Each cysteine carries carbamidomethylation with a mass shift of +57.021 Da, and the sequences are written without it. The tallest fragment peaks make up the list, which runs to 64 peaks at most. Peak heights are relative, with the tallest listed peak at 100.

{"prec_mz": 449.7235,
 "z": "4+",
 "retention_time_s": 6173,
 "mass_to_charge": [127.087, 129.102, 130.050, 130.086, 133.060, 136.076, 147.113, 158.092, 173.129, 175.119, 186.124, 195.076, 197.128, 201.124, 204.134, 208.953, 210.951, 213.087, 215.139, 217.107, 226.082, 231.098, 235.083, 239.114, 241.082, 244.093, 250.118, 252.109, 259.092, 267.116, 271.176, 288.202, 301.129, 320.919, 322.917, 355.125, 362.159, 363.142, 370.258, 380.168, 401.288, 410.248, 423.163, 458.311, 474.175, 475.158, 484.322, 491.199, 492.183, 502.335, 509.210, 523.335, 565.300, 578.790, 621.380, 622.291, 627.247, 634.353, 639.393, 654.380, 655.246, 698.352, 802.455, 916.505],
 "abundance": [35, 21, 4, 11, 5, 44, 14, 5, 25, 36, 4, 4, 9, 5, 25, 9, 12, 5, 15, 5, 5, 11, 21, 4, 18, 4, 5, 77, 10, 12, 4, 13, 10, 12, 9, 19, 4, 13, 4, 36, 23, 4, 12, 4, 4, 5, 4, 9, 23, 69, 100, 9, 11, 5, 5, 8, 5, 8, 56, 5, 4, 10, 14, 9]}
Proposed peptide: NHQEIEENYHTLIR - almost certain, 99%
Modifications: none; Calculated monoisotopic mass: 1794.8649 Da; Precursor error: -0.0 ppm; Matched intensity: 67%; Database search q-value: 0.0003; Species: Helicobacter pylori; Measured neutral mass: 1794.865 Da
Matched peaks: 175.119 -> y1 | 288.202 -> y2 | 401.288 -> y3 | 502.335 -> y4 | 639.393 -> y5 | 802.455 -> y6 | 916.505 -> y7 | 252.109 -> b2 | 380.168 -> b3 | 509.210 -> b4 | 622.291 -> b5 | 158.092 -> y1-NH3 | 271.176 -> y2-NH3 | 484.322 -> y4-H2O | 621.380 -> y5-H2O | 578.790 -> y9-H2O++ | 235.083 -> b2-NH3 | 362.159 -> b3-H2O | 363.142 -> b3-NH3 | 491.199 -> b4-H2O | 492.183 -> b4-NH3 | 197.128 -> internal-TL-H2O | 215.139 -> internal-TL | 226.082 -> internal-EN-H2O | 231.098 -> internal-EE-CO | 239.114 -> internal-HT | 241.082 -> internal-EE-H2O | 244.093 -> internal-EN | 259.092 -> internal-EE | 301.129 -> internal-YH | 136.076 -> imm Y

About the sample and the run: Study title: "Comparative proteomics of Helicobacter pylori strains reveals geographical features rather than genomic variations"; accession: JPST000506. Recorded for this sample: organism: Helicobacter pylori. The digestion used trypsin.